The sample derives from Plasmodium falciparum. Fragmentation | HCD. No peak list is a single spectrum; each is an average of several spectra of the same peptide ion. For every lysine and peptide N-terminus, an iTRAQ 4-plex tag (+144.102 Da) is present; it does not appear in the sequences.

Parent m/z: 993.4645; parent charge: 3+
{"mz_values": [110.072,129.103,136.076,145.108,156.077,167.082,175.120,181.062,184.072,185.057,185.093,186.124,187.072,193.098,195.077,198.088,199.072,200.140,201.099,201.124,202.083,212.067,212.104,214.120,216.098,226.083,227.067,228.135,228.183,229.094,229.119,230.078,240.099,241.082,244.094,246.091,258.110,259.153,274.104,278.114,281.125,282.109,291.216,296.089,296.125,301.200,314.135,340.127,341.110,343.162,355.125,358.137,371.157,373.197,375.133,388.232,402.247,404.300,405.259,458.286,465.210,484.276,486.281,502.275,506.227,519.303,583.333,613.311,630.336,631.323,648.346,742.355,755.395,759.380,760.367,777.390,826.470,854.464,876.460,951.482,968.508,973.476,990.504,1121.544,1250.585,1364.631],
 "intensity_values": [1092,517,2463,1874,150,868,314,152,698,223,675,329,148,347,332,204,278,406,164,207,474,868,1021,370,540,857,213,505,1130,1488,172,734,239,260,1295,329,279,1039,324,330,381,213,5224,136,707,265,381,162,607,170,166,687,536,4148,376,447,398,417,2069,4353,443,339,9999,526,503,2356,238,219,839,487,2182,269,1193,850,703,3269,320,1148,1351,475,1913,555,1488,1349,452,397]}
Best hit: NNLPNGVNPSEGYNNEMNVEENNK - almost certain
Modifications: only the fixed ones | Molecular formula: C117[13C]6H192N36[15N]2O46S | Explained intensity: 78%
Fragment matches: 291.216 = y1, 405.259 = y2, 519.303 = y3, 648.346 = y4, 777.390 = y5, 876.460 = y6, 990.504 = y7, 1121.544 = y8, 1250.585 = y9, 1364.631 = y10, 259.153 = b1, 373.197 = b2, 486.281 = b3, 583.333 = b4, 388.232 = y2-NH3, 502.275 = y3-NH3, 630.336 = y4-H2O, 631.323 = y4-NH3, 759.380 = y5-H2O, 760.367 = y5-NH3, 973.476 = y7-NH3, 458.286 = a3, 167.082 = PS-H2O internal, 185.093 = PS internal, 186.124 = VN-CO internal, 187.072 = EG internal, 200.140 = NL-CO internal, 201.099 = NN-CO internal, 201.124 = VE-CO internal, 212.104 = PN internal, 214.120 = VN internal, 216.098 = NE-CO internal, 226.083 = NE-H2O internal, 228.135 = NL internal, 229.094 = NN internal, 229.119 = VE internal, 244.094 = NE internal, 246.091 = MN internal, 274.104 = SEG internal, 278.114 = YN internal, 296.125 = PSE-H2O internal, 314.135 = PSE internal, 340.127 = NNE-H2O internal, 343.162 = NVE internal, 358.137 = NNE internal, 371.157 = PSEG internal, 375.133 = NEM internal, 136.076 = immonium Y, 145.108 = whole tag